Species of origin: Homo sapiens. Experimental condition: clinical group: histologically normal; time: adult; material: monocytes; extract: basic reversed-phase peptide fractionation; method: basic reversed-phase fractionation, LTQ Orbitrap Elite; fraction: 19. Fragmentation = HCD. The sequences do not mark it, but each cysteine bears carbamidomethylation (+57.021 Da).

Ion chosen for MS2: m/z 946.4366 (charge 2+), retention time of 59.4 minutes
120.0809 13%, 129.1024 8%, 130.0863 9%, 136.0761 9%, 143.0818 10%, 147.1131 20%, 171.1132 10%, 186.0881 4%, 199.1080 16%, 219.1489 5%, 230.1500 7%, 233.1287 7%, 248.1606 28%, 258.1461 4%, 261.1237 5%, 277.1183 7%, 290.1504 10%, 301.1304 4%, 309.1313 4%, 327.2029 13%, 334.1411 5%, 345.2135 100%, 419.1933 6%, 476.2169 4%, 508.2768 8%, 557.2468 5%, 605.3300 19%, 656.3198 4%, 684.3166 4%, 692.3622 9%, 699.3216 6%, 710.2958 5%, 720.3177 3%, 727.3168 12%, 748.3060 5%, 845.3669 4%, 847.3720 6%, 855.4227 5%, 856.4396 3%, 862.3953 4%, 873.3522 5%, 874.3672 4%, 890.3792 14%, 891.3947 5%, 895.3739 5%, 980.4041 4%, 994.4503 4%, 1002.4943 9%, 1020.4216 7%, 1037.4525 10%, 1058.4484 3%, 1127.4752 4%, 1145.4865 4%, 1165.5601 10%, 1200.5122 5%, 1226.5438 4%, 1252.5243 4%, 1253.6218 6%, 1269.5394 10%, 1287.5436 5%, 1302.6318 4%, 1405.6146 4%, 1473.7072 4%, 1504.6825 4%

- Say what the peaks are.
  m/z 147.1131: y1
m/z 248.1606: y2
m/z 345.2135: y3
m/z 508.2768: y4
m/z 605.3300: y5
m/z 692.3622: y6
m/z 855.4227: y7
m/z 1002.4943: y8
m/z 1165.5601: y9
m/z 143.0818: b1
m/z 290.1504: b2
m/z 419.1933: b3
m/z 476.2169: b4
m/z 727.3168: b6
m/z 890.3792: b7
m/z 1037.4525: b8
m/z 1200.5122: b9
m/z 1287.5436: b10
m/z 129.1024: y1-H2O
m/z 130.0863: y1-NH3
m/z 230.1500: y2-H2O
m/z 327.2029: y3-H2O
m/z 710.2958: b6-NH3
m/z 873.3522: b7-NH3
m/z 1020.4216: b8-NH3
m/z 1269.5394: b10-H2O
m/z 699.3216: a6
m/z 171.1132: internal PT-CO
m/z 199.1080: internal PT
m/z 233.1287: internal PY-CO
m/z 261.1237: internal PY
m/z 277.1183: internal FE
m/z 301.1304: internal HY
m/z 309.1313: internal GNH
m/z 334.1411: internal FEG
m/z 120.0809: Imm-F
m/z 136.0761: Imm-Y

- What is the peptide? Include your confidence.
  (carb)-VFEGNHYFYSPYPTK
Confidence: 99%

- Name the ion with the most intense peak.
  At m/z 345.2135: y3, corresponding to the last 3 residues (PTK), charge 1+.

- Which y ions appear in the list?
  y1, y2, y3, y4, y5, y6, y7, y8 and y9.

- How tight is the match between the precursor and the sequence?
  Calculated m/z: 946.4361; error: +0.5 ppm.